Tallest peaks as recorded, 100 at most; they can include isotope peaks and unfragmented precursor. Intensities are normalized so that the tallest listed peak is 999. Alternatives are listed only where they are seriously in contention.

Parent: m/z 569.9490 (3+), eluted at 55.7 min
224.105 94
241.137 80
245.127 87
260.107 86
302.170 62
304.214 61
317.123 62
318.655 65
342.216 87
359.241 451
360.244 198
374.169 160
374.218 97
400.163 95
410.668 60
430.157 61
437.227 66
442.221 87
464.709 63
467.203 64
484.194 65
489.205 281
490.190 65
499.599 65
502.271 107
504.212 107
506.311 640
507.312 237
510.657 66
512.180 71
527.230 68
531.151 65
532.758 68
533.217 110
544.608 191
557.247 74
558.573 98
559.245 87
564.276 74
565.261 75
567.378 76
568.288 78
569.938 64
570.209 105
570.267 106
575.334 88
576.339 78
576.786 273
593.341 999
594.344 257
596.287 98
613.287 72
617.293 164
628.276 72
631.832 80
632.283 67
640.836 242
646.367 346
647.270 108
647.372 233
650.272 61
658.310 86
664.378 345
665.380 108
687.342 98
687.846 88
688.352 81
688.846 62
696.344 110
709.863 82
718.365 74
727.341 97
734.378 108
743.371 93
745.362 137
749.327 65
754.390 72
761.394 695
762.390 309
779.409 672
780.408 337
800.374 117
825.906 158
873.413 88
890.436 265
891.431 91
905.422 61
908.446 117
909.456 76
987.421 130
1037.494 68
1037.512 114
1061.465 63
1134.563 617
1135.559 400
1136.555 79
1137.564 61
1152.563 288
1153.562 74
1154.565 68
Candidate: GQMQ[-17.0265]KPFEDASFALR
Conf.: 0.70
Alternative assignments: GQ[-17.0265]MQKPFEDASFALR (prob. 0.20)
The peaks do not settle the modification site.
Organism: Homo sapiens
Neutral mass: 1706.825 Da
Peaks accounted for, assuming the first: 593.341 -> y5 | 761.394 -> y7-H2O | 779.409 -> y7 | 506.311 -> y4 | 1134.563 -> y10-H2O | 359.241 -> y3 | 1135.559 -> y10-H2O 13C | 646.367 -> y6-H2O | 664.378 -> y6 | 780.408 -> y7 13C | 762.390 -> y7-H2O 13C | 1152.563 -> y10 | 576.786 -> y10^2+ | 890.436 -> y8-H2O | 594.344 -> y5 13C | 640.836 -> y11^2+ | 507.312 -> y4 13C | 647.372 -> y6-H2O 13C | 360.244 -> y3 13C | 374.169 -> int. PFE | 825.906 -> y14^2+ | 908.446 -> y8 | 800.374 -> b7 | 1037.512 -> y9-H2O | 696.344 -> y12^2+ | 665.380 -> y6 13C | 647.270 -> int. PFEDAS | 687.342 -> y12-H2O^2+ | 891.431 -> y8-H2O 13C | 575.334 -> y5-H2O | 687.846 -> y12-H2O^2+ 13C | 245.127 -> int. PF | 342.216 -> y3-NH3 | 260.107 -> int. QM | 688.352 -> y12-H2O^2+ 13C2 | 631.832 -> y11-H2O^2+ | 1136.555 -> y10-H2O 13C2 | 909.456 -> y8 13C | 1153.562 -> y10 13C | 564.276 -> precursor-NH3^3+ | 1154.565 -> y10 13C2 | 317.123 -> b3 | 1137.564 -> y10-H2O 13C3

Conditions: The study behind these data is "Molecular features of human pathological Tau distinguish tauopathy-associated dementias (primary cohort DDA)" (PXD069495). Sample from Homo sapiens. Sample conditions: material: cerebral cortex; clinical group: chronic traumatic encephalopathy; extract: sarkosyl-insoluble fraction. Enzyme: trypsin. Instrument = timsTOF Pro.